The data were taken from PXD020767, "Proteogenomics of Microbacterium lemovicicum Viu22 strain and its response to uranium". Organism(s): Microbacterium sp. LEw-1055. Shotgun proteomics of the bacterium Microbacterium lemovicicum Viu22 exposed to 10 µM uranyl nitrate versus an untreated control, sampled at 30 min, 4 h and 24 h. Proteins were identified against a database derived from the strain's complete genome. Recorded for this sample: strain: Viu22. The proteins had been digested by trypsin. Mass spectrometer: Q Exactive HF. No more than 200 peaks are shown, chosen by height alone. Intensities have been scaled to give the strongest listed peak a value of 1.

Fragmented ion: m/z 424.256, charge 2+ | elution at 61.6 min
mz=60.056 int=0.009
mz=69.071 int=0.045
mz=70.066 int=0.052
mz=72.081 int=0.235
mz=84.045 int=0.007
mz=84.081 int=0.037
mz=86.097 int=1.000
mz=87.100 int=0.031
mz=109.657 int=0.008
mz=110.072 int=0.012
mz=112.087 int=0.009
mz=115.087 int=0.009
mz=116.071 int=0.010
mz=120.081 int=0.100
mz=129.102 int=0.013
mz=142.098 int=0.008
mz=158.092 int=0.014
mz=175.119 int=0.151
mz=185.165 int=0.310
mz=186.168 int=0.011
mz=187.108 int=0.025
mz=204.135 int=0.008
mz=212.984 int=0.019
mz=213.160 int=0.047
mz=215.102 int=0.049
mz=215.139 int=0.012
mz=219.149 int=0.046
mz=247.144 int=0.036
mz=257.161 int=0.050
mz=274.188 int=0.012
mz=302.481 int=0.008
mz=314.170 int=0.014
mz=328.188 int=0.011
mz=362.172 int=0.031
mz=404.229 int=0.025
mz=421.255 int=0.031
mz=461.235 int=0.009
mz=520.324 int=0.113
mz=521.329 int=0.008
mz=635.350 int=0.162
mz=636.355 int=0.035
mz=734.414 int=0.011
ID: IVDVFVR
Probability correct: 99%
Modifications: none | Molecular formula: C40H66N10O10 | Theoretical neutral mass: 846.4963 Da | Explained intensity: 91% | Bond coverage: 6 of 6 | Neutral mass: 846.497 Da
Peak identities: 72.081 (Imm-V) | 86.097 (Imm-L/I) | 87.100 (Imm-L/I+i) | 112.087 (Imm-R-NH3) | 120.081 (Imm-F) | 158.092 (y1-NH3) | 175.119 (y1) | 185.165 (a2) | 186.168 (a2+i) | 187.108 (internal VD-CO) | 213.160 (b2) | 215.102 (internal VD) | 219.149 (internal VF-CO) | 247.144 (internal VF) | 257.161 (y2-NH3) | 274.188 (y2) | 314.170 (internal VDV) | 328.188 (b3) | 362.172 (internal DVF) | 404.229 (y3-NH3) | 421.255 (y3) | 461.235 (internal VDVF) | 520.324 (y4) | 521.329 (y4+i) | 635.350 (y5) | 636.355 (y5+i) | 734.414 (y6)